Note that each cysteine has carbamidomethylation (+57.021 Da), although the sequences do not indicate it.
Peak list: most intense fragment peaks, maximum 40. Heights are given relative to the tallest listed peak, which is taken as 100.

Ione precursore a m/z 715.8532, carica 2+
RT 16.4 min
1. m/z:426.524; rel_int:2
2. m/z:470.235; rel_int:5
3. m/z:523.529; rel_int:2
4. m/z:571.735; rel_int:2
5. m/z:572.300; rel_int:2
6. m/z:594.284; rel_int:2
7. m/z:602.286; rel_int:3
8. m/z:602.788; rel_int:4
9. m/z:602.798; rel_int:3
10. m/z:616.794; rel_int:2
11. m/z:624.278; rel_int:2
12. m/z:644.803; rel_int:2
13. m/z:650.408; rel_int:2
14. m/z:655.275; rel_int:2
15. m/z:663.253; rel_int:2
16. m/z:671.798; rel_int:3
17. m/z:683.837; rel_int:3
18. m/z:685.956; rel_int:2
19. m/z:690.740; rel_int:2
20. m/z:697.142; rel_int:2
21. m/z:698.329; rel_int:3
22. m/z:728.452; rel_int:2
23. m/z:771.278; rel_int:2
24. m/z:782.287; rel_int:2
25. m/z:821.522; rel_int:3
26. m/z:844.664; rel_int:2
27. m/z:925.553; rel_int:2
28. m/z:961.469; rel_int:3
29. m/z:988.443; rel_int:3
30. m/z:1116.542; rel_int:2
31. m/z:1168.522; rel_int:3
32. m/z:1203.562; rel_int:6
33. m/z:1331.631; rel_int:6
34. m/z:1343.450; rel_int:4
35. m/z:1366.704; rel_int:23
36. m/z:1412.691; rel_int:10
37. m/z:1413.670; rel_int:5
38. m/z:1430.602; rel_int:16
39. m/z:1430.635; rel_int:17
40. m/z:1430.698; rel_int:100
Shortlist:
1) VQSKEELM(+15.99)HADK, 0.90
Modifications: oxidation on M8
Monoisotopic mass: 1429.6871 Da
Precursor error: +3.3 ppm
Explained intensity: 51%
Species: Chryseobacterium nematophagum
Precursor neutral mass: 1429.692 Da
Order taken from the database: E6-M8, H9-K12
Matched peaks: 1430.698 [p] | 1331.631 [y11] | 1203.562 [y10] | 470.235 [y4] | 602.788 [y10++ isotope] | 602.286 [y10++] | 988.443 [y8] | 961.469 [b8] | 1116.542 [y9] | 572.300 [b5]

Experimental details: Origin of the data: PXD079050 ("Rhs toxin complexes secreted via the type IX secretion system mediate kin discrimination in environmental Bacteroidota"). Material from Chryseobacterium nematophagum was analysed. Experimental condition: material: culture supernatant (secreted proteins); genotype: wild type; time: overnight culture; extract: TCA precipitation. The protein sample was treated with trypsin for digestion. The instrument was timsTOF HT.